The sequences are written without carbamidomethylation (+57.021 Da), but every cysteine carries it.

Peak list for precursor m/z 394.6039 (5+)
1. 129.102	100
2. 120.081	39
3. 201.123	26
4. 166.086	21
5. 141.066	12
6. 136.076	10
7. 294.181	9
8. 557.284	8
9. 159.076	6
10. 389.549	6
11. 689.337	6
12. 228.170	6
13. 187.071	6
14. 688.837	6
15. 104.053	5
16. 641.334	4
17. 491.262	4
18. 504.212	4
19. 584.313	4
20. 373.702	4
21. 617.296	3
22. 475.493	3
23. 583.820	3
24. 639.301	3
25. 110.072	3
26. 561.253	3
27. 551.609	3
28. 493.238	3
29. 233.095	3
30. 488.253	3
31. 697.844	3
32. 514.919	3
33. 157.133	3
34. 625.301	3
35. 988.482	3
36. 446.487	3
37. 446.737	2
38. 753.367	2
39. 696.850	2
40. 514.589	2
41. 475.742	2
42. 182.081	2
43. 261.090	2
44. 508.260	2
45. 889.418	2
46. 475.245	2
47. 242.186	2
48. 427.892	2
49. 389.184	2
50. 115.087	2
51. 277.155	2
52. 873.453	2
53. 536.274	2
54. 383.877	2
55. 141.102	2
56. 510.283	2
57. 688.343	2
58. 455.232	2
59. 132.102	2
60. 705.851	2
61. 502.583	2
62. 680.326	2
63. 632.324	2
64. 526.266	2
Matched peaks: 166.086 [y1 +F]; 294.181 [y2 +K]; 491.262 [y9^2+]; 583.820 [y11^2+ +GK]; 389.549 [y11^3+]; 641.334 [y12^2+ +N(deam)]; 427.892 [y12^3+]; 705.851 [y13^2+ +E]; 514.589 [y14^3+ +M]; 557.284 [y15^3+ +K]; 187.071 [b2 +AD]; 988.482 [b9]; 277.155 [y2-NH3]; 632.324 [y12-H2O^2+]; 696.850 [y13-H2O^2+]; 159.076 [a2]; 389.184 [internal KME]; 488.253 [internal DIKM]; 504.212 [internal KMEN(deam)]; 104.053 [Imm-M]; 120.081 [Imm-F]; 514.919 [y14^3+ isotope]
Proposed peptide: ADIKMEN(deam)GKSKGCGVVKF - probable, 95%
Modified residues: deamidation on N7 | Molecular formula: C84H141N23O27S2 | Precursor error: +1.1 ppm | Backbone bonds with an ion: 9 of 17 | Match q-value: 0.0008 | Protein match: Heterogeneous nuclear ribonucleoprotein M (HNRNPM, P52272) | Position in protein: 682-699 | Taxon: Homo sapiens

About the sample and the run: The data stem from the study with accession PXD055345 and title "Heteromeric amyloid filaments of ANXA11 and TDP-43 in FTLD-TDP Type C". Organism: Homo sapiens. Sample conditions: material: prefrontal cortex, sarkosyl-insoluble filament extract; clinical group: FTLD-TDP type C; extract: sarkosyl-insoluble, chymotrypsin digest; fraction: 4. Peptides were produced with chymotrypsin as the protease. Fragmentation: HCD; instrument: Q Exactive Plus.